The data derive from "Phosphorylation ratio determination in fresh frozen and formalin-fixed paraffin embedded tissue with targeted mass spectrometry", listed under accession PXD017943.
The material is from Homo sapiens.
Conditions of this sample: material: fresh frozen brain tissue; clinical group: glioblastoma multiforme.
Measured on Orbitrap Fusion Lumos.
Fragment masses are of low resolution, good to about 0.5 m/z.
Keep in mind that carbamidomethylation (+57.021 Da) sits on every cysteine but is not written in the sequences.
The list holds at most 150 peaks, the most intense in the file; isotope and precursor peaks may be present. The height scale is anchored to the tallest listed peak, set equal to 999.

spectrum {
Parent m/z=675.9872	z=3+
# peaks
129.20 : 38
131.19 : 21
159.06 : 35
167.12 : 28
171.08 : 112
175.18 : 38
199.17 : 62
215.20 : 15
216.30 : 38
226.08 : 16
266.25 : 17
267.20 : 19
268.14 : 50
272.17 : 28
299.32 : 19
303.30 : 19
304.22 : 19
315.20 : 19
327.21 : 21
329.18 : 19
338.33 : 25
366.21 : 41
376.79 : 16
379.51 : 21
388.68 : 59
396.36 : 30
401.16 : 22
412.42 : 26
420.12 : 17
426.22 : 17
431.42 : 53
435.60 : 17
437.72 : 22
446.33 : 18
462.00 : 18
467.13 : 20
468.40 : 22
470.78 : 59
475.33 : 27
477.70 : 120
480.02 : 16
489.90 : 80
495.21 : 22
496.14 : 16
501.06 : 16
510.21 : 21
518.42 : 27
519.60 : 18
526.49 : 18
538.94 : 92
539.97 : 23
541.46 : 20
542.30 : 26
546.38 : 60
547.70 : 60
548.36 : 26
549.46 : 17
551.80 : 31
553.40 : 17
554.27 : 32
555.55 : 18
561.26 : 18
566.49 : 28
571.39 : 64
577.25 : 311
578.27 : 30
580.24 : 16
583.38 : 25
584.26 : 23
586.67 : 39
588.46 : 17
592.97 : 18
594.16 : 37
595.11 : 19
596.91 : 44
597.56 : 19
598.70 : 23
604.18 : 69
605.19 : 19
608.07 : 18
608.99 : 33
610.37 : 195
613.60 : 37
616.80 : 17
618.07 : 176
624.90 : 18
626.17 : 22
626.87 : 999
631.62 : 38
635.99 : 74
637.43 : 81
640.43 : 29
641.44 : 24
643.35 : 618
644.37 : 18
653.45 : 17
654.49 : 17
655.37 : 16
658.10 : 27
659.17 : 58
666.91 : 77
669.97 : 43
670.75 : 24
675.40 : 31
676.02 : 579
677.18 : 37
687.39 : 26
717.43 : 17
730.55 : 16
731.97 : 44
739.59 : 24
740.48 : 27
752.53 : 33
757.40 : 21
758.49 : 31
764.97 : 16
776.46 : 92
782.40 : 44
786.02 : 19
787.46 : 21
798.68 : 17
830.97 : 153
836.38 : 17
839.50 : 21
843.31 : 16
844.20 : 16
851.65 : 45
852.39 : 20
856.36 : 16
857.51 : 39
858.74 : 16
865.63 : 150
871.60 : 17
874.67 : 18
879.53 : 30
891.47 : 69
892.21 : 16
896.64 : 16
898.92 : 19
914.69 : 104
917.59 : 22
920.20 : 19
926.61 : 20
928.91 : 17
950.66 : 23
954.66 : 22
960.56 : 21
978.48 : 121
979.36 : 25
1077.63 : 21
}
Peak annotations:
- 171.08: a2
- 175.18: y1
- 199.17: b2
- 366.21: b3
- 489.90: y8++
- 546.38: y4
- 577.25: b11-H3PO4++
- 610.37: y15+++ or y16-H3PO4+++
- 618.07: b16+++
- 643.35: precursor-H3PO4+++
- 776.46: y6
- 782.40: y13++
- 830.97: y14++
- 865.63: y15-H3PO4++
- 891.47: y7
- 914.69: y15++
- 950.66: b9-H3PO4
- 978.48: y8
- 979.36: y8 isotope
- 1077.63: y9
Putative IDs:
1. VVS(ph)PTKEQVSDTEDKQR [99%]
PTMs: phosphorylation on S3
Chemical formula: C80H137N24O35P
Theoretical neutral mass: 2024.9416 Da
Precursor mass error: -0.9 ppm
Share of listed intensity explained: 33%
Bond coverage: 9 of 16
Source protein: Katanin-interacting protein (KATNIP, O60303)
Measured neutral mass: 2024.940 Da